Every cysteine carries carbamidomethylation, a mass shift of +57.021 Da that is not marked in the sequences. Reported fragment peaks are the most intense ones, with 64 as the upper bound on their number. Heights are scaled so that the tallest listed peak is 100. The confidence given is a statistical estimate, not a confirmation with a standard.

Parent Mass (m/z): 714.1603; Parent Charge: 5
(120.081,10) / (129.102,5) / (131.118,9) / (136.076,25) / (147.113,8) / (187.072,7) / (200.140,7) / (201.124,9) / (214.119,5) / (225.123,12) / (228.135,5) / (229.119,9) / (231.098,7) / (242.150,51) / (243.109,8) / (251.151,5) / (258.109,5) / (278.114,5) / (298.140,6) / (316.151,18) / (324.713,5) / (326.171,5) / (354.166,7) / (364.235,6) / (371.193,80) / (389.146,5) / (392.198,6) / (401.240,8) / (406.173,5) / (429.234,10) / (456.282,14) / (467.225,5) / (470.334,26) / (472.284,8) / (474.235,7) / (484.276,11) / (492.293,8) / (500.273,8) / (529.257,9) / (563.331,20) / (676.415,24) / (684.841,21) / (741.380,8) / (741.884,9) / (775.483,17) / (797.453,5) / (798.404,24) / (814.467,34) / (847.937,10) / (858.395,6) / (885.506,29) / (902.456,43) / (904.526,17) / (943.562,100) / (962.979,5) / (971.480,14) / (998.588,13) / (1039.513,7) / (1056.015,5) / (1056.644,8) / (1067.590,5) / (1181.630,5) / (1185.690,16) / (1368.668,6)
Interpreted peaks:
147.11: y1
392.20: y3
529.26: y4
902.46: y7
1039.51: y8
1368.67: y11
684.84: y11(2+)
741.38: y12(2+)
798.40: y13(2+)
847.94: y14(2+)
962.98: y16(2+)
1056.02: y18(2+)
364.24: b3
492.29: b4
563.33: b5
676.42: b6
775.48: b7
904.53: b8
1067.59: b9
1181.63: b10
129.10: y1-H2O
406.17: internal YNQ
467.23: internal SELH
120.08: immonium F
136.08: immonium Y
741.88: y12(2+)+i
Candidate peptides:
1. LIHQALVEYNQFGETEVNLSELHPYLHNMK, 99%
Formula: C161H244N42O48S | Precursor error: -0.4 ppm | Share of listed intensity explained: 35% | Measured neutral mass: 3565.765 Da | Stretches of unproven order: L1-H3, Q11-F12, G13-E14, T15-E16, S20-L22, P24-L26, N28-M29

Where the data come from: Taxonomy: Homo sapiens. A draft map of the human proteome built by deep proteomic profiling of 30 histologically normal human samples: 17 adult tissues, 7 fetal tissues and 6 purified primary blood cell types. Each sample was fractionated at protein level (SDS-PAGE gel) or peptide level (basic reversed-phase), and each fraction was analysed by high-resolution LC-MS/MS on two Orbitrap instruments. Fragment ions were generated by HCD.